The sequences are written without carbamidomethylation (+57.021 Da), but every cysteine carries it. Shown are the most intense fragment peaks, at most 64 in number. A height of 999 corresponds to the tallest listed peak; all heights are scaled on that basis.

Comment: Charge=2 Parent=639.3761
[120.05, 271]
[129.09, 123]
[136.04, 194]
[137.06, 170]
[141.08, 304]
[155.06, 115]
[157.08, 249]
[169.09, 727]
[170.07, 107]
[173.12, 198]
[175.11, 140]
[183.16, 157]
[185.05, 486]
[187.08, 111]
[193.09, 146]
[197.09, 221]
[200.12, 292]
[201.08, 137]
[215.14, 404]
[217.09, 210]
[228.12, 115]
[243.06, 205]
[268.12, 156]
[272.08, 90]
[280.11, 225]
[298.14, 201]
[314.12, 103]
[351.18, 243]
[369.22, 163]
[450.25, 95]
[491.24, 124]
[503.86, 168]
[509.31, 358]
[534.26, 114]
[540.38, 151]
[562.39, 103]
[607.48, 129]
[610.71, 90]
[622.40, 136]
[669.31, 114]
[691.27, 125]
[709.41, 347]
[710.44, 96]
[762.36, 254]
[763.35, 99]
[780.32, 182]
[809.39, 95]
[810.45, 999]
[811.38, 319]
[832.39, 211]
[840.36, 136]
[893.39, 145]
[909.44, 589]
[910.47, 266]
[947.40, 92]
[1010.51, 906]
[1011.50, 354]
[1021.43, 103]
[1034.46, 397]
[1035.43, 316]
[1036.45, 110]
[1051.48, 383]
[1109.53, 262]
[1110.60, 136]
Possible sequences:
  APVTVTSLPAGVR(+10), probability 0.99
Mods: a heavy SILAC label on R13
Explained intensity: 48%
Bond coverage: 8 of 12
Source protein: Host cell factor 1 (HCFC1, P51610)
Neutral mass: 1276.738 Da
Assignments:
- y8, 810.45
- y10, 1010.51
- b2, 169.09
- y9, 909.44
- y1, 185.05
- y5, 509.31
- y10 isotope, 1011.50
- y7, 709.41
- y8 isotope, 811.38
- a2, 141.08
- y9 isotope, 910.47
- y11, 1109.53
- b4-H2O, 351.18
- b4, 369.22
- b3, 268.12
- y6, 622.40
- y11 isotope, 1110.60
- y5-H2O, 491.24
- y7 isotope, 710.44
- b5-H2O, 450.25

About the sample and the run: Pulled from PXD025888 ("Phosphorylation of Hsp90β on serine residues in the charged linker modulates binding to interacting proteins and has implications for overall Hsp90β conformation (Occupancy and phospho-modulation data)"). The sample was taken from Homo sapiens. Mass spectrometer: Orbitrap Fusion. MS2 resolution: low (0.5 m/z tolerance).